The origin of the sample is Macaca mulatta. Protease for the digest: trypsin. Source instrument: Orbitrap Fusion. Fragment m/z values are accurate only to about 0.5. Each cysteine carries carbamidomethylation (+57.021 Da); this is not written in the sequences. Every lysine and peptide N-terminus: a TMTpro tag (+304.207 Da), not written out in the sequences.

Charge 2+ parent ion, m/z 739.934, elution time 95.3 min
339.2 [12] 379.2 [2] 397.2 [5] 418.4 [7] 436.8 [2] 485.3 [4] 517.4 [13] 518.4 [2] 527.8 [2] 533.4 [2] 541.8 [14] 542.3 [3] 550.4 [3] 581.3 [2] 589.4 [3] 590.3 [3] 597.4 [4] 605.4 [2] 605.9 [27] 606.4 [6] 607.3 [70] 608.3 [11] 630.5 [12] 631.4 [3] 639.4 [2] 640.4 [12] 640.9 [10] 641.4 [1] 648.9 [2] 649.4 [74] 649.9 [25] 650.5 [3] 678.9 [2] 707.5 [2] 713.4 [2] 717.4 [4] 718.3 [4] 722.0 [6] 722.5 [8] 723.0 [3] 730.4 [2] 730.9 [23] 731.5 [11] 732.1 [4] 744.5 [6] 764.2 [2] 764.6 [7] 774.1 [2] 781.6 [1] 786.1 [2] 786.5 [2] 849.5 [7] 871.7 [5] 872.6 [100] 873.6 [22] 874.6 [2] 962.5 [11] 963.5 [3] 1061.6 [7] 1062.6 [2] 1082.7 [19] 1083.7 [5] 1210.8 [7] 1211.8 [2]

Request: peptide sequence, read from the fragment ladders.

The precursor m/z of 739.934 at charge 2+ translates to a neutral mass of 1477.853 Da.

Take water plus a proton (19.018) as the start and read the y series from the C-terminus:
y? 397.2: +378.2 = an unresolved gap
y? 607.3: +210.1 = a mass that would fit L/I + P
y? 849.5: +242.2 = a mass that would fit E + L/I, or N + Q
y? 962.5: +113.0 = L/I
y? 1061.6: +99.1 = V
MH+ exceeds the last y ion by 417.3, corresponding to L/I with the terminal +304.21

With a proton (1.007) as the starting point, the b ladder from the N-terminus reads:
b1 418.4: +417.4 = L/I with the terminal +304.21
b2 517.4: +99.0 = V
b3 630.5: +113.1 = L/I
b4 744.5: +114.0 = N
b5 872.6: +128.1 = Q
b7 1082.7: +210.1 = a mass that would fit L/I + P
b8 1210.8: +128.1 = Q
Taking water and the last b ion from MH+ leaves 250.1 = a mass that would fit H + L/I, or S + Y

Putting the steps together: LVLNQ<210.1>Q<250.1>. This is not a full sequence. L is written for L/I.

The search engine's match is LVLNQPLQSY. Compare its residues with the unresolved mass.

PL accounts for the 210.1 gap (calc. 210.137).
SY accounts for the 250.1 gap (calc. 250.095).
Peptide mass: 1477.847 Da (calculated).

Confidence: 0.99
Fragment assignments:
  379.2 y3-H2O
  397.2 y3
  418.4 b1
  517.4 b2
  518.4 b2 isotope
  589.4 y5-H2O
  590.3 y5-NH3
  607.3 y5
  608.3 y5 isotope
  630.5 b3
  631.4 b3 isotope
  717.4 y6-H2O
  718.3 y6-NH3
  730.9 precursor-H2O++
  744.5 b4
  849.5 y7
  872.6 b5
  873.6 b5 isotope
  962.5 y8
  963.5 y8 isotope
  1061.6 y9
  1062.6 y9 isotope
  1082.7 b7
  1083.7 b7 isotope
  1210.8 b8
  1211.8 b8 isotope